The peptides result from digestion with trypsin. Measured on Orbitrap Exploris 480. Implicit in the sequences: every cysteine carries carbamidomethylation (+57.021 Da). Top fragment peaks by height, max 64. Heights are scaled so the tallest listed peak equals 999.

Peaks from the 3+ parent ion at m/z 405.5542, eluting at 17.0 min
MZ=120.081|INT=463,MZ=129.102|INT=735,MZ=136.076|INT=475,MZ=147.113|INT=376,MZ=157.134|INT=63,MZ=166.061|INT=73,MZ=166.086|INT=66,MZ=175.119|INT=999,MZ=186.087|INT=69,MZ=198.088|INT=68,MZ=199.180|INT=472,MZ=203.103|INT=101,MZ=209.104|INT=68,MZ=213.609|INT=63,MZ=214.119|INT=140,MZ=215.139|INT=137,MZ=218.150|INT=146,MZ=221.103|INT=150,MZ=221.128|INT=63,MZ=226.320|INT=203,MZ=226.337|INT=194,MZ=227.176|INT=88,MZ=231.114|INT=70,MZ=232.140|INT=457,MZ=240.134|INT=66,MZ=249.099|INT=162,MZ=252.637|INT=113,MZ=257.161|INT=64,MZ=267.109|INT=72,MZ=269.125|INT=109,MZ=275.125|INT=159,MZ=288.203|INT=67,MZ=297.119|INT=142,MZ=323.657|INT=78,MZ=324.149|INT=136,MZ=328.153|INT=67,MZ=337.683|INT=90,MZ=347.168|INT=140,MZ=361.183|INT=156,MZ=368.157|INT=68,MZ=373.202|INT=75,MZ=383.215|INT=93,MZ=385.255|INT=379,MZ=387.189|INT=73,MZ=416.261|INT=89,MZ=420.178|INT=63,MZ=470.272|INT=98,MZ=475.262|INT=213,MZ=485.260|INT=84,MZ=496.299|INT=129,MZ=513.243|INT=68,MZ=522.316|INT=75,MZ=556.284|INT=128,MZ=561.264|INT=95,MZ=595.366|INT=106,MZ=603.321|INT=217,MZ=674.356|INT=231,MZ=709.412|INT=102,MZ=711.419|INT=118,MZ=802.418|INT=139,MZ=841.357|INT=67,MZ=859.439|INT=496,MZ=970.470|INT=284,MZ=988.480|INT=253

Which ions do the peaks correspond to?
175.119  y1
859.439  y9
199.180  a2
232.140  y2
970.470  y10-18
988.480  y10
674.356  y6
603.321  y5
475.262  y4
347.168  y3
802.418  y8
337.683  y6^2
227.176  b2
373.202  y7^2
186.087  internal-GGA

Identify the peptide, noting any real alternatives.
1) IIEGGAAQKDGR 0.99
Looks chimeric with: VNVIHAR/2 at m/z 404.74, with b2 214.119, y3 383.215, y4 496.299, y5 595.366, y6 709.412